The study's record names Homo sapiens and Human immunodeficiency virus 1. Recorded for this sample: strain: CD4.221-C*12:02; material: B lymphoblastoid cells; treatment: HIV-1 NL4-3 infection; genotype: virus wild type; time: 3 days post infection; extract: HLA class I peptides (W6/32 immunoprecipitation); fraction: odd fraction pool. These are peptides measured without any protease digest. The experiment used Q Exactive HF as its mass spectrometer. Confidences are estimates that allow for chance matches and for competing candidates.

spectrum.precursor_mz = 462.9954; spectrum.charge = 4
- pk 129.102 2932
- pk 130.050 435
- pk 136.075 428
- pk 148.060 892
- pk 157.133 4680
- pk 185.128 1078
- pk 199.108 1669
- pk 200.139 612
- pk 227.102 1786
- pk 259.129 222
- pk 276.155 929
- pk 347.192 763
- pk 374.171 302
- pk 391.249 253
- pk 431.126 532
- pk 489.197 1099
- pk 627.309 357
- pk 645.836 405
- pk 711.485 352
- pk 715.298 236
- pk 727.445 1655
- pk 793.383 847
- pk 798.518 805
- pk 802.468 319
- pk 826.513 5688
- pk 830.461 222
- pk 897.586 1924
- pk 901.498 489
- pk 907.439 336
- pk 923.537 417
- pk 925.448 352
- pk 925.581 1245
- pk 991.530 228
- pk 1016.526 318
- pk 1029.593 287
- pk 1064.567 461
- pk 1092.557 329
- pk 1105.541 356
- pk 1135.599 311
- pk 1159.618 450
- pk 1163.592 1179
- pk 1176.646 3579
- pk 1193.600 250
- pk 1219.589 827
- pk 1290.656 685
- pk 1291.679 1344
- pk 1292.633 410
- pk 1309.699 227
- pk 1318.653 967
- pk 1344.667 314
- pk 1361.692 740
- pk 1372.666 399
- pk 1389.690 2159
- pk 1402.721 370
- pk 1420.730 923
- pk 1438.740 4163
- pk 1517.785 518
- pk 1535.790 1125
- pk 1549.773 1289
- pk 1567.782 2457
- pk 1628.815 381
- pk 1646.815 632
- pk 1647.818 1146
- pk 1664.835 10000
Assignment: ALPEFDGKRFQNVAKE - high
Calculated mass: 1847.9530 Da
Precursor mass error: -0.3 ppm
Intensity explained: 56%
Cleavages seen: 9 of 15
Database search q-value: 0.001
Neutral mass: 1847.952 Da
Residues the ladder does not order: A1-L2, G7-K8, R9-V13
Matched peaks:
- pk 129.102 2932 = unknown
- pk 130.050 435 = y1-H2O
- pk 136.075 428 = unknown
- pk 148.060 892 = y1
- pk 157.133 4680 = a2
- pk 185.128 1078 = b2
- pk 199.108 1669 = internal-PE-CO
- pk 200.139 612 = internal-AK
- pk 227.102 1786 = internal-PE
- pk 259.129 222 = y2-NH3
- pk 276.155 929 = y2
- pk 347.192 763 = y3
- pk 374.171 302 = internal-PEF
- pk 391.249 253 = unknown
- pk 431.126 532 = unknown
- pk 489.197 1099 = internal-PEFD
- pk 627.309 357 = unknown
- pk 645.836 405 = unknown
- pk 711.485 352 = unknown
- pk 715.298 236 = unknown
- pk 727.445 1655 = unknown
- pk 793.383 847 = unknown
- pk 798.518 805 = unknown
- pk 802.468 319 = unknown
- pk 826.513 5688 = unknown
- pk 830.461 222 = unknown
- pk 897.586 1924 = unknown
- pk 901.498 489 = unknown
- pk 907.439 336 = unknown
- pk 923.537 417 = unknown
- pk 925.448 352 = unknown
- pk 925.581 1245 = unknown
- pk 991.530 228 = y8
- pk 1016.526 318 = unknown
- pk 1029.593 287 = unknown
- pk 1064.567 461 = unknown
- pk 1092.557 329 = unknown
- pk 1105.541 356 = unknown
- pk 1135.599 311 = unknown
- pk 1159.618 450 = y10-NH3
- pk 1163.592 1179 = unknown
- pk 1176.646 3579 = y10
- pk 1193.600 250 = unknown
- pk 1219.589 827 = unknown
- pk 1290.656 685 = unknown
- pk 1291.679 1344 = y11
- pk 1292.633 410 = unknown
- pk 1309.699 227 = unknown
- pk 1318.653 967 = unknown
- pk 1344.667 314 = unknown
- pk 1361.692 740 = unknown
- pk 1372.666 399 = unknown
- pk 1389.690 2159 = unknown
- pk 1402.721 370 = unknown
- pk 1420.730 923 = y12-H2O
- pk 1438.740 4163 = y12
- pk 1517.785 518 = unknown
- pk 1535.790 1125 = unknown
- pk 1549.773 1289 = y13-H2O
- pk 1567.782 2457 = y13
- pk 1628.815 381 = unknown
- pk 1646.815 632 = y14-H2O
- pk 1647.818 1146 = y14-NH3
- pk 1664.835 10000 = y14